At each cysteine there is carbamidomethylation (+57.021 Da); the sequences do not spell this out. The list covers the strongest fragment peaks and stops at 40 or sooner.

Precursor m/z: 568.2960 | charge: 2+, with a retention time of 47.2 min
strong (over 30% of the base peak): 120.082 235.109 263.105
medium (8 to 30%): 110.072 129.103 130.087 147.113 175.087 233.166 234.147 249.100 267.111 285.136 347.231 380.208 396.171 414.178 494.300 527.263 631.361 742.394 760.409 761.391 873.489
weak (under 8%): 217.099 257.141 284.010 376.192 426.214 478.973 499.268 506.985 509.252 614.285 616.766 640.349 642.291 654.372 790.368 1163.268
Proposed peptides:
1. DFIEHFLSK - confident
Elemental formula: C54H78N12O15 | Calculated mass: 1134.5710 Da | Precursor error: +5.7 ppm | Explained intensity: 83% | Precursor neutral mass: 1134.577 Da
Peak identities: 110.072 imm H; 120.082 imm F; 129.103 y(1)-H2O; 130.087 y(1)-NH3; 147.113 y(1); 234.147 y(2); 235.109 a(2); 249.100 int EH-H2O; 257.141 int HF-CO; 263.105 b(2); 267.111 int EH; 285.136 int HF; 347.231 y(3); 376.192 b(3); 396.171 int EHF-H2O; 414.178 int EHF; 494.300 y(4); 527.263 int FIEH; 631.361 y(5); 642.291 b(5); 742.394 y(6)-H2O; 760.409 y(6); 873.489 y(7)

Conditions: The origin of the sample is Homo sapiens. The data were collected using HCD fragmentation.